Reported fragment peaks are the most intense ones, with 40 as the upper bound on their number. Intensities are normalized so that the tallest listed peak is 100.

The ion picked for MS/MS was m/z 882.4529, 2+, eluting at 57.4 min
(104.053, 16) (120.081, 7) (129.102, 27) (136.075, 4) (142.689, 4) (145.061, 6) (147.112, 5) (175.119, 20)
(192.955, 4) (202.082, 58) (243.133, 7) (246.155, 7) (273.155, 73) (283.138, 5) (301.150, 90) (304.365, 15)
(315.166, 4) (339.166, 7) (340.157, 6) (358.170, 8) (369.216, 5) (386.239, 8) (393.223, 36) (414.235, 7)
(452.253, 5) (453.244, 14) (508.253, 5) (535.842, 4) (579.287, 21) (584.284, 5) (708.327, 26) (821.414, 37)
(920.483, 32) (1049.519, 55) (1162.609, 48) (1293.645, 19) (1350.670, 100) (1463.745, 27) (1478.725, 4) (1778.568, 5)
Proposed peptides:
1. SGGVIGMLEVIEADFAR (50%)
2. SGGVIGMIEVIEADFAR (50%)
Measured neutral mass: 1762.891 Da
Peak identities (first sequence): 104.05 [immonium M], 120.08 [immonium F], 145.06 [b2], 175.12 [y1], 202.08 [b3], 243.13 [int LE], 246.16 [y2], 273.16 [a4], 283.14 [b4-H2O], 301.15 [b4], 386.24 [a5], 393.22 [y3], 414.24 [b5], 453.24 [b6-H2O], 508.25 [y4], 579.29 [y5], 584.28 [b7-H2O], 708.33 [y6], 821.41 [y7], 920.48 [y8], 1049.52 [y9], 1162.61 [y10], 1293.65 [y11], 1350.67 [y12], 1463.75 [y13]

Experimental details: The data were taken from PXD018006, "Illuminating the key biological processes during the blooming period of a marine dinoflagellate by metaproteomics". Organism(s): Prorocentrum donghaiense. Sample conditions: material: cells (field phytoplankton); setting: coastal sea, dinoflagellate bloom area; extract: tryptic peptides, high-pH reversed-phase fraction. Proteolysis: trypsin. Recorded with HCD fragmentation (instrument: Q Exactive HF).